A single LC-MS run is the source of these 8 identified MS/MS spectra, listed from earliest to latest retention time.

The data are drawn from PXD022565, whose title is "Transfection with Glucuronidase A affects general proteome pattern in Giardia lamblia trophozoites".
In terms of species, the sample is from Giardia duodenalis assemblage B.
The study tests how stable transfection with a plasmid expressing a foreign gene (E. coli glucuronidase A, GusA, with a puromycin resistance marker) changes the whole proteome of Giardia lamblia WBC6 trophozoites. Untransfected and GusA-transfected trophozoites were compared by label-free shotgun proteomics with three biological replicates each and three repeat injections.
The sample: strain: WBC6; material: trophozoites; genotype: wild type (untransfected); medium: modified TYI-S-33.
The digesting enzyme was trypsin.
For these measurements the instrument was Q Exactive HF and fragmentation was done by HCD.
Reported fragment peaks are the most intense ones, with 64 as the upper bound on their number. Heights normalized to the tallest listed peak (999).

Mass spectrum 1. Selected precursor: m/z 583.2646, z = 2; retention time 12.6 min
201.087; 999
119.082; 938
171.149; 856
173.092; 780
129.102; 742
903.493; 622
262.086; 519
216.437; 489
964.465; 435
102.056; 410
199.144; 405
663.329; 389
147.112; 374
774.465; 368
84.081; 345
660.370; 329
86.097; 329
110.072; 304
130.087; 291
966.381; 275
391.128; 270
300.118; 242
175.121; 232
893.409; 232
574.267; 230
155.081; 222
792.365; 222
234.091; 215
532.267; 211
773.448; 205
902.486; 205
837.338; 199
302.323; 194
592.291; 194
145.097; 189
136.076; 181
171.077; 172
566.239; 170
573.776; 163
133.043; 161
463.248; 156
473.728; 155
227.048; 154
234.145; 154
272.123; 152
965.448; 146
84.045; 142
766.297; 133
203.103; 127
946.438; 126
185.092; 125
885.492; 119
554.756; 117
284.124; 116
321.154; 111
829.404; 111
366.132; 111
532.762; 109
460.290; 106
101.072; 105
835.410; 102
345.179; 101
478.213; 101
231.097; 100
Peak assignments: {"a2": 171.149, "y1-H2O": 129.102, "immonium E": 102.056, "b2": 199.144, "y1": 147.112, "immonium K-NH3": 84.081, "y1-NH3": 130.087, "y8": 966.381, "y7": 837.338, "immonium C(cam)": 133.043, "y2": 234.145, "immonium E-H2O": 84.045, "y6": 766.297, "immonium Q": 101.072, "y3-H2O": 345.179, "y4": 478.213}
Likeliest peptide: VVEAC(+57.02)QDESK at M+1
Conf.: 0.95
Also possible: -
Calculated monoisotopic mass: 1163.5129 Da | Explained intensity: 28% | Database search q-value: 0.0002

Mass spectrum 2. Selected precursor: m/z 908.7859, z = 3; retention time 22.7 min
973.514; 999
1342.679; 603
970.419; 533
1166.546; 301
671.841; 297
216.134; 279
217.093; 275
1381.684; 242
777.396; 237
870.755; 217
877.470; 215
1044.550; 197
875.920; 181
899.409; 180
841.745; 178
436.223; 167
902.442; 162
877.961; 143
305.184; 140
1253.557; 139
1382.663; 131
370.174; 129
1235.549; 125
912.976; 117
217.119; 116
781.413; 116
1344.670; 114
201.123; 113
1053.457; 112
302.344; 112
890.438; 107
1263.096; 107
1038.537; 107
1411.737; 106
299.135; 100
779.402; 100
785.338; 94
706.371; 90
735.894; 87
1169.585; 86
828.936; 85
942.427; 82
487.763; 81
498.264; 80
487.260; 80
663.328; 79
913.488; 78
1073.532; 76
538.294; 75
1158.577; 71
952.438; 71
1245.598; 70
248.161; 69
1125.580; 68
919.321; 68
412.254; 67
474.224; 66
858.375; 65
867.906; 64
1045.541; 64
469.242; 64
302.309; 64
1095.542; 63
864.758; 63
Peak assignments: {"y10": 973.514, "y14": 1342.679, "b10": 970.419, "b12": 1166.546, "y14++": 671.841, "SK internal": 216.134, "b14": 1381.684, "y8": 777.396, "y27+++": 870.755, "y18++": 877.470, "y11": 1044.550, "b18++": 875.920, "y26+++": 841.745, "y4": 436.223, "parent-H2O+++": 902.442, "y3": 305.184, "b13": 1253.557, "PSNA internal": 370.174, "b13-H2O": 1235.549, "y19++": 912.976, "b2": 201.123, "y21++": 1038.537, "PSN internal": 299.135, "y16++": 779.402, "b8": 785.338, "y15++": 735.894, "y17++": 828.936, "a10": 942.427, "y10++ 13C": 487.763, "y10++": 487.260, "y14-NH3++": 663.328, "y22-NH3++": 1073.532, "y12": 1158.577, "y2": 248.161, "y23++": 1125.580, "PVSK internal": 412.254, "b5": 474.224}
Likeliest peptide: ISGESSSHNAPVSKPSNAPVGGQVMGTK at M+1
Conf.: 0.99
Also possible: -
Calculated monoisotopic mass: 2722.3344 Da | Explained intensity: 72% | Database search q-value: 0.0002

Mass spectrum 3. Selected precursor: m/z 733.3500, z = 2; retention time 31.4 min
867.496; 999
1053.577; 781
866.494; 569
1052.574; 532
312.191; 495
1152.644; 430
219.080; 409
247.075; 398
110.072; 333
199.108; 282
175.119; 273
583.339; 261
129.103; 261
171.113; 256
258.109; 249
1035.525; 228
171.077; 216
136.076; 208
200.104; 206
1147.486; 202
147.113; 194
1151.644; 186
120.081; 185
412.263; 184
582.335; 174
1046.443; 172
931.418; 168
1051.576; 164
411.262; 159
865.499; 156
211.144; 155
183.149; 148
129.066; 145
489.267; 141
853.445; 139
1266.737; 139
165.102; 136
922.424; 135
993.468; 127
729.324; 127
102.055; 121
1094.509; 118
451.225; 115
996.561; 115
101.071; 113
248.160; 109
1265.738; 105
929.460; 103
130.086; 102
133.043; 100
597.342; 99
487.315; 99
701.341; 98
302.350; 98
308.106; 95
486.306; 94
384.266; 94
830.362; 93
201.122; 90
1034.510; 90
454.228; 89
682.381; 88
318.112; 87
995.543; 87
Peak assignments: {"y1-H2O": 129.103, "b3": 258.109, "y1": 147.113, "b2": 129.066, "y8": 922.424, "y9": 993.468, "immonium E": 102.055, "y10": 1094.509, "a2": 101.071, "y9-CH4SO": 929.460, "y1-NH3": 130.086, "b5-H2O": 454.228}
Likeliest peptide: AGELTAAEEDALM(+15.99)K at M+1
Conf.: 0.90
Also possible: -
Calculated monoisotopic mass: 1463.6814 Da | Explained intensity: 13% | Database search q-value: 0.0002

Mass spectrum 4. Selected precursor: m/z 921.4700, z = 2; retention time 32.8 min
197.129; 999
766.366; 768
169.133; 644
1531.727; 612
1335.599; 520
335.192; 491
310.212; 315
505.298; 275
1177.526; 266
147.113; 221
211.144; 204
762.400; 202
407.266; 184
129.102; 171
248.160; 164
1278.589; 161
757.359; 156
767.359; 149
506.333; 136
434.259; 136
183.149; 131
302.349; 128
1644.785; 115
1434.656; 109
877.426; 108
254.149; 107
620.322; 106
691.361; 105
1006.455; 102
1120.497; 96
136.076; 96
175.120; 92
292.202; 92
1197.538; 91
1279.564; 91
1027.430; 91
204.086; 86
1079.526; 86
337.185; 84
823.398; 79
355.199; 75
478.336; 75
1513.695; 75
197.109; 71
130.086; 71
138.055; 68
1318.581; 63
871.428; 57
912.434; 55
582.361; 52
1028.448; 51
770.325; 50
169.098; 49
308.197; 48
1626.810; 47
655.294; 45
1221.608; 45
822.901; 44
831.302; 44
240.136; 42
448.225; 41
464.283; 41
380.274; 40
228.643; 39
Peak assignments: {"b2": 197.129, "y16++": 766.366, "a2": 169.133, "y16": 1531.727, "y14": 1335.599, "y3": 335.192, "b3": 310.212, "y5": 505.298, "y12": 1177.526, "y1": 147.113, "PL internal": 211.144, "y8": 762.400, "b4": 407.266, "y1-H2O": 129.102, "y2": 248.160, "y13": 1278.589, "y16-H2O++": 757.359, "b5": 506.333, "y4": 434.259, "PL-CO internal": 183.149, "y17": 1644.785, "y15": 1434.656, "y9": 877.426, "PVG internal": 254.149, "y6": 620.322, "y7": 691.361, "y10": 1006.455, "y11": 1120.497, "b3-H2O": 292.202, "b11": 1079.526, "y17++ 13C": 823.398, "PVGT internal": 355.199, "a5": 478.336, "y16-H2O": 1513.695, "y1-NH3": 130.086, "y14-NH3": 1318.581, "y18++": 871.428, "PLP internal": 308.197, "y17-H2O": 1626.810, "b13": 1221.608, "y17++": 822.901, "PLPVG internal": 464.283}
Likeliest peptide: VPLPVGTGNEDAADAVSTK at M+1
Conf.: 0.99
Also possible: -
Calculated monoisotopic mass: 1839.9214 Da | Explained intensity: 85% | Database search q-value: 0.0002

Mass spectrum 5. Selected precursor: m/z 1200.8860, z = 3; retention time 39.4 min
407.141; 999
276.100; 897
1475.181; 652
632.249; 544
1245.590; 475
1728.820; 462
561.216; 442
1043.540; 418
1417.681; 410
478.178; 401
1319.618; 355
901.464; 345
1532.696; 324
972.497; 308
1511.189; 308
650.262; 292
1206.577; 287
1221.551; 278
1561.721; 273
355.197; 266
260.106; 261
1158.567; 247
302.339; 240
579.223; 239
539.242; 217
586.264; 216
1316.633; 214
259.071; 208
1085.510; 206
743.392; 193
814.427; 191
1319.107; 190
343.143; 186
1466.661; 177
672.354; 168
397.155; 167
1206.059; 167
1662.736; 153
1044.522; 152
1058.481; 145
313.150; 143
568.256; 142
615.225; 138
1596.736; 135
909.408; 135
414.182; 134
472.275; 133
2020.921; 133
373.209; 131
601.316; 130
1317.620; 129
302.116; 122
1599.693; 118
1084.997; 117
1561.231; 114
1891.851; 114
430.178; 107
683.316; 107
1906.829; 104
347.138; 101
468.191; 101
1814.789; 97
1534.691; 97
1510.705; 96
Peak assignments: {"b3": 407.141, "b2": 276.100, "y29++": 1475.181, "b6-H2O": 632.249, "y13": 1245.590, "y18": 1728.820, "b5-H2O": 561.216, "y11": 1043.540, "y15": 1417.681, "b4": 478.178, "y26++ 13C": 1319.618, "y9": 901.464, "y16": 1532.696, "y10": 972.497, "b6": 650.262, "b12-CH4SO": 1221.551, "y31++ 13C": 1561.721, "y3-H2O": 355.197, "QM internal": 260.106, "y12": 1158.567, "b5": 579.223, "PTNPE internal": 539.242, "b6-CH4SO": 586.264, "y14": 1316.633, "b2-NH3": 259.071, "y7": 743.392, "y8": 814.427, "y26++": 1319.107, "b3-CH4SO": 343.143, "y29-NH3++": 1466.661, "y6": 672.354, "y24++": 1206.059, "PTN internal": 313.150, "y32++": 1596.736, "b4-CH4SO": 414.182, "y4": 472.275, "y20": 2020.921, "y3": 373.209, "y5": 601.316, "y31++": 1561.231, "b7-CH4SO": 683.316, "y30++": 1510.705}
Likeliest peptide: M(+15.99)QMATAPTNPEPHGVEYPVDTASDAASAAAEVEPK at M+2
Conf.: 0.90
Also possible: MQM(+15.99)ATAPTNPEPHGVEYPVDTASDAASAAAEVEPK at M+2, probability 0.05
Calculated monoisotopic mass: 3597.6239 Da | Explained intensity: 79% | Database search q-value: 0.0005

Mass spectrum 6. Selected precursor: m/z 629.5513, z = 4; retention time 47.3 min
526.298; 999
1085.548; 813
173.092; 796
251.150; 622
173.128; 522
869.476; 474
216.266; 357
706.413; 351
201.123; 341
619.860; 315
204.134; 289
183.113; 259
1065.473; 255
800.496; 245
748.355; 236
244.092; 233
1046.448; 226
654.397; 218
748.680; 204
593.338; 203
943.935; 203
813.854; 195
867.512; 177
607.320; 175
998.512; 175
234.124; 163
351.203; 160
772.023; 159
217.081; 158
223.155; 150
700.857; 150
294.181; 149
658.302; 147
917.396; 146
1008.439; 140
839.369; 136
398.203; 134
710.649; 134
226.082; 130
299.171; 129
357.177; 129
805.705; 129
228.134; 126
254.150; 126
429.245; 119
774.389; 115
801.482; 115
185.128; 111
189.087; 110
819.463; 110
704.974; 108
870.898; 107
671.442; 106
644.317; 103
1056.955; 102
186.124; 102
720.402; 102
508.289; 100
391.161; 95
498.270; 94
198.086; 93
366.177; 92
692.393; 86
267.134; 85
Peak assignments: {"a2": 173.128, "b2": 201.123, "y2": 204.134, "b2-H2O": 183.113, "y17++": 1065.473, "y18+++": 748.355, "y8": 1046.448, "y15++": 943.935, "y13++": 813.854, "y3": 351.203, "y19+++": 772.023, "y5": 658.302, "y7": 917.396, "y16++": 1008.439, "y17+++": 710.649, "ALN internal": 299.171, "LNE internal": 357.177, "y20+++": 805.705, "b3-H2O": 254.150, "b15-NH3++": 870.898, "y17-NH3++": 1056.955, "y2-H2O": 186.124, "NEF internal": 391.161, "y4": 498.270}
Likeliest peptide: VTALNEFLKEEGHEC(+57.02)VC(+57.02)FFGK at M+1
Conf.: 0.99
Also possible: -
Calculated monoisotopic mass: 2513.1719 Da | Explained intensity: 32% | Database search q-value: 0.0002

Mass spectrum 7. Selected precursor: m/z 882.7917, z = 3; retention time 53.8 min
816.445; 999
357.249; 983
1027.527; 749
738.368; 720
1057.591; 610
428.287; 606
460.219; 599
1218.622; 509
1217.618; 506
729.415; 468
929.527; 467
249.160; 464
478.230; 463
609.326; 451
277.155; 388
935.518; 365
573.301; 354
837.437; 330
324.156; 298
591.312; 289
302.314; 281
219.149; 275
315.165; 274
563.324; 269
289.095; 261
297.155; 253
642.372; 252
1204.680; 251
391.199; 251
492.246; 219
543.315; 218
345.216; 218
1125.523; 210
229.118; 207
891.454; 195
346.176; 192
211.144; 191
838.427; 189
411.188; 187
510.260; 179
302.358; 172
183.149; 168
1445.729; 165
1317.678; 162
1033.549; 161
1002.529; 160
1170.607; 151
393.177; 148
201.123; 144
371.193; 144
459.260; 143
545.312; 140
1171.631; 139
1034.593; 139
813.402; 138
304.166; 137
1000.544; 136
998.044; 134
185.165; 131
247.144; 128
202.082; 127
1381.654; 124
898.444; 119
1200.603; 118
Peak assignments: {"y8": 816.445, "y3": 357.249, "y20++": 1027.527, "y11": 1057.591, "y4": 428.287, "b4-H2O": 460.219, "y12 13C": 1218.622, "y12": 1217.618, "y7": 729.415, "y9": 929.527, "a2": 249.160, "b4": 478.230, "PPESVV internal": 609.326, "b2": 277.155, "b5-H2O": 573.301, "PPE internal": 324.156, "b5": 591.312, "INS internal": 315.165, "C(+57.02)GA internal": 289.095, "INS-H2O internal": 297.155, "b3": 391.199, "y5": 543.315, "VE internal": 229.118, "LP internal": 211.144, "PPES internal": 411.188, "PPESV internal": 510.260, "LP-CO internal": 183.149, "y14": 1445.729, "SL internal": 201.123, "NS internal": 202.082, "y12-NH3": 1200.603}
Likeliest peptide: YINSLPPESVVEVC(+57.02)GALSSVDAPIK at M+2
Conf.: 0.99
Also possible: -
Calculated monoisotopic mass: 2643.3466 Da | Explained intensity: 64% | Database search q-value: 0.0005

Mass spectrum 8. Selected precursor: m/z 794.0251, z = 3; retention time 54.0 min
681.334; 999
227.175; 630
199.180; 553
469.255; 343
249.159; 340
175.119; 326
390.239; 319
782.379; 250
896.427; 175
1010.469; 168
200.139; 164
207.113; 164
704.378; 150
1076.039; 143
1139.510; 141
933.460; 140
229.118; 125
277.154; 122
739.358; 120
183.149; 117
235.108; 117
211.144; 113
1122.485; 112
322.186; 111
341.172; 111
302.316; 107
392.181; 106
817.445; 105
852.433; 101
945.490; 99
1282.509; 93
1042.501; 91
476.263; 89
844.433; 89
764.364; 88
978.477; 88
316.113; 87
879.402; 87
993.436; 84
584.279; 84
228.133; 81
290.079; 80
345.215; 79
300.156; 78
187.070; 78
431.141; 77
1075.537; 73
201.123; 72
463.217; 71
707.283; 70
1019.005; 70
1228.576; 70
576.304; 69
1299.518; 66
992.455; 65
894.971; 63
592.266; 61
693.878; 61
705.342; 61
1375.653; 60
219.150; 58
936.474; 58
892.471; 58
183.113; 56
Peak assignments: {"y5": 681.334, "b2": 227.175, "a2": 199.180, "y3": 469.255, "LY-CO internal": 249.159, "y1": 175.119, "b3": 390.239, "y6": 782.379, "y7": 896.427, "y8": 1010.469, "y9": 1139.510, "b8": 933.460, "ID internal": 229.118, "LY internal": 277.154, "y9-NH3": 1122.485, "y2": 322.186, "y5++": 341.172, "YID internal": 392.181, "y10-NH3": 1282.509, "y6-H2O": 764.364, "DAE internal": 316.113, "y7-NH3": 879.402, "y8-NH3": 993.436, "y4": 584.279, "C(+57.02)E internal": 290.079, "IDA internal": 300.156, "DA internal": 187.070, "DAED internal": 431.141, "ID-CO internal": 201.123, "YIDA internal": 463.217, "y8-H2O": 992.455}
Likeliest peptide: ILYIDAEDFC(+57.02)ENNTPDFFR at M+1
Conf.: 0.99
Also possible: -
Calculated monoisotopic mass: 2378.0525 Da | Explained intensity: 67% | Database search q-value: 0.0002